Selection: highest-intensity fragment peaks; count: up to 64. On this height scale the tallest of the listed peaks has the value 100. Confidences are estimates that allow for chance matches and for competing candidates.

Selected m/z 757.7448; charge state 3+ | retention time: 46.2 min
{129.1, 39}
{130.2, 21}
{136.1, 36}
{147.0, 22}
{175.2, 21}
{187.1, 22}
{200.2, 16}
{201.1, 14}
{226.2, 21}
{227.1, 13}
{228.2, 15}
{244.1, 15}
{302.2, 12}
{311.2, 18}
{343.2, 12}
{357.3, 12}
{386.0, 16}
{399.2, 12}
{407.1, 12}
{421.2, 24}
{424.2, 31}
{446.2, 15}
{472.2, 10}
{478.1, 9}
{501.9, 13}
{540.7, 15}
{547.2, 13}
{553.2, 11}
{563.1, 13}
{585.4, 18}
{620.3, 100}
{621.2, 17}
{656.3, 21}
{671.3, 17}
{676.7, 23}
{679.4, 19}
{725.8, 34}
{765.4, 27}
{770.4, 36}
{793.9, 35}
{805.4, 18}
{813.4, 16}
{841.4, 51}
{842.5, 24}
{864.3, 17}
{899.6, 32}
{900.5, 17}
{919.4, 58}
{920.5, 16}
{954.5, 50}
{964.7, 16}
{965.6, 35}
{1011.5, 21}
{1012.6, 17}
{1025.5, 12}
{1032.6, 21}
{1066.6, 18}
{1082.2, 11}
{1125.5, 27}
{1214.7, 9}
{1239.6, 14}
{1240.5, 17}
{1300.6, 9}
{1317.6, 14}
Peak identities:
* 147.0 = y1
* 424.2 = y3
* 620.3 = y5
* 805.4 = y7
* 919.4 = y8
* 1032.6 = y9
* 1317.6 = y12
* 472.2 = b4
* 585.4 = b5
* 656.3 = b6
* 770.4 = b7
* 841.4 = b8
* 421.2 = b8²⁺
* 954.5 = b9
* 1011.5 = b10
* 1125.5 = b11
* 1239.6 = b12
* 676.7 = b13²⁺
* 407.1 = y3-NH3
* 343.2 = a3
* 129.1 = a1 or y1-H2O
* 136.1 = imm(Y)
* 621.2 = y5+i
* 842.5 = b8+i
* 920.5 = y8+i
Best candidate: RLTTIANALGNNINGQPVNYK
Confidence in the match: very high
Modifications: none | Molecular formula: C98H163N31O31 | Mass error: -0.2 ppm | Bond coverage: 14 of 20 | Precursor neutral mass: 2270.213 Da | Residues the ladder does not order: R1-T4, G15-Q16, P17-V18, N19-Y20

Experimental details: The proteins were cleaved with trypsin. Note that the data were acquired on Orbitrap Fusion with HCD fragmentation. Expect fragment mass errors of up to 0.5 m/z.